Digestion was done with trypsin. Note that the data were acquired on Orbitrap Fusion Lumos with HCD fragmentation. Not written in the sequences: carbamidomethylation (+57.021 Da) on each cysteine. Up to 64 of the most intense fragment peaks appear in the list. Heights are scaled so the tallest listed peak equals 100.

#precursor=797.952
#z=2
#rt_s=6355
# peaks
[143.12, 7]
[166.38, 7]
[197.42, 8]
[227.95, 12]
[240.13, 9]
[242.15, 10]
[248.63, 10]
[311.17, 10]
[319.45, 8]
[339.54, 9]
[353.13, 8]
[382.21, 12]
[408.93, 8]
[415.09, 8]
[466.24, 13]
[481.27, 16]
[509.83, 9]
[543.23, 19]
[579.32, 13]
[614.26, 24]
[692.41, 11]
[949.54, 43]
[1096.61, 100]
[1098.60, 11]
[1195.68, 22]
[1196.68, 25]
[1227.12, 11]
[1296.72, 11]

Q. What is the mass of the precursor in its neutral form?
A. 1593.889 Da. Working: subtract the proton mass 1.00728 from the m/z, then multiply by 2.

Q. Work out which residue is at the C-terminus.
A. Arginine, written R.

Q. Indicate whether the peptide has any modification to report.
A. The answer is no.

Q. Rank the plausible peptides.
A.
#1 AGIGTVFGSLIIGYAR | secure

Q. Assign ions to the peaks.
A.
1096.61,y10
949.54,y9
1196.68,y11 iso1
1195.68,y11
481.27,b6-H2O
466.24,y4
579.32,y5
382.21,b5-H2O
692.41,y6
1296.72,y12
242.15,b3

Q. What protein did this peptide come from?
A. ATP synthase F(0) complex subunit C1, mitochondrial (ATP5MC1, P05496), residues 84 to 99 (not unique: other genes encoding it, 2).